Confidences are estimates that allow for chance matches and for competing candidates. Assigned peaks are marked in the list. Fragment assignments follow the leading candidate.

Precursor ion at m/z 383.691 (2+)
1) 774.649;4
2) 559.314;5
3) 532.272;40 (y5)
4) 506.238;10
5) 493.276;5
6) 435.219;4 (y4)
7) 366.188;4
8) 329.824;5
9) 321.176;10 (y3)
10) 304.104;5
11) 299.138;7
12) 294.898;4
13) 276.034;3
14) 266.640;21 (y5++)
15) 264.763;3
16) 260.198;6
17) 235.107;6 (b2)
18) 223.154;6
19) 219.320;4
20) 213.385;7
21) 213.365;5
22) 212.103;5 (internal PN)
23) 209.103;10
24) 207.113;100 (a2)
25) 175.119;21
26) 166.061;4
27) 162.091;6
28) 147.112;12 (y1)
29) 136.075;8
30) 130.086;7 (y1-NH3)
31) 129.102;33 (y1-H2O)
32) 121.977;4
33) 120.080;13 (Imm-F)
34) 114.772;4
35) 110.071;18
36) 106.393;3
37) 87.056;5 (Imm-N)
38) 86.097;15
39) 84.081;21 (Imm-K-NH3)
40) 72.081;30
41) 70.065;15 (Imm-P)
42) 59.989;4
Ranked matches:
1. SFPNSSK [0.90]
Modifications: none; Formula: C33H51N9O12; Calculated monoisotopic mass: 765.3657 Da

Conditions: The sample was obtained from Maribacter sp. MAR_2009_72. Sample conditions: strain: MAR_2009_72 (DSM 29384); material: cells; medium: HaHa_100V with 0.3 g/L casamino acids; treatment: galactose; dose: 2 g/L; time: harvest at OD600 0.25. Protein digestion was performed with trypsin. Spectra from Q Exactive HF, fragmentation method HCD.